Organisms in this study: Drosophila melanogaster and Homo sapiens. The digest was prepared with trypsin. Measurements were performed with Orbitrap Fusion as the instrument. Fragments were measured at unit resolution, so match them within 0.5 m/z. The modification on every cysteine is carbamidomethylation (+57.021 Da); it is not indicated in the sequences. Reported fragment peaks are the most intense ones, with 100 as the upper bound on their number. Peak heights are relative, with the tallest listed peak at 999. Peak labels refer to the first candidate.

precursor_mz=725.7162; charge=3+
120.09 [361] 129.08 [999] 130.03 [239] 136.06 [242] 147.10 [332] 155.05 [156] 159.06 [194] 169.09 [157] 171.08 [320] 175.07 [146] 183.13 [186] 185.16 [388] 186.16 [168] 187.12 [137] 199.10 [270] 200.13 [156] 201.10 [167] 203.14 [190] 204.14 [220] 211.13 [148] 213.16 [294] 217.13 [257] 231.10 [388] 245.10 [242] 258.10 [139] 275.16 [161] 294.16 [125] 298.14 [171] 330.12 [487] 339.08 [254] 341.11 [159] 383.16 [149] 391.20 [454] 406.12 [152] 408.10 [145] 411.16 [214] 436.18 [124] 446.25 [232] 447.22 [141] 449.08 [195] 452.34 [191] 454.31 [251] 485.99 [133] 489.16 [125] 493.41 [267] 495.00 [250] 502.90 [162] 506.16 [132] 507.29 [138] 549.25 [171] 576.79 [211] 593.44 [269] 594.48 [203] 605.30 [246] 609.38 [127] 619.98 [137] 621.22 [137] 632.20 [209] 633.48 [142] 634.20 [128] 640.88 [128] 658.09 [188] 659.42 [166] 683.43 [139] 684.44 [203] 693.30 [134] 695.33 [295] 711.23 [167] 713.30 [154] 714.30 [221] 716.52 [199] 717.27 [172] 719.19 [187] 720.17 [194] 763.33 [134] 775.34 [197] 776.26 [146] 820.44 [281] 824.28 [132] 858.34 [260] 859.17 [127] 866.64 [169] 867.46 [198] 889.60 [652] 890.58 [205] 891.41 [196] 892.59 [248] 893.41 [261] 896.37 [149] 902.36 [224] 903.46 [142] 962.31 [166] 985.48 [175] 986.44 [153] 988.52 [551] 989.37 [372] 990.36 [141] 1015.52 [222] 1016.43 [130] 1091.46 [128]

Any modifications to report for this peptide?
No, there is none to report.

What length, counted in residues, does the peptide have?
Residues: 20.

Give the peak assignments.
147.10 = y1 +K | 294.16 = y2 +F | 391.20 = y3 +P | 506.16 = y4 +D | 621.22 = y5 +D | 896.37 = y7 +FK | 605.30 = y10 2+ +PTD | 684.44 = y12 2+ +TG | 889.60 = y16 2+ | 988.52 = y18 2+ +PT | 695.33 = b7 | 129.08 = y1-H2O | 120.09 = immonium F

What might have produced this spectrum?
KAPTPSLITGPTDFKDDPFK
Match probability: 99%

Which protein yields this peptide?
Epidermal growth factor receptor pathway substrate clone 15, isoform A (Eps-15, Q9W111, Drosophila melanogaster), residues 967 to 986.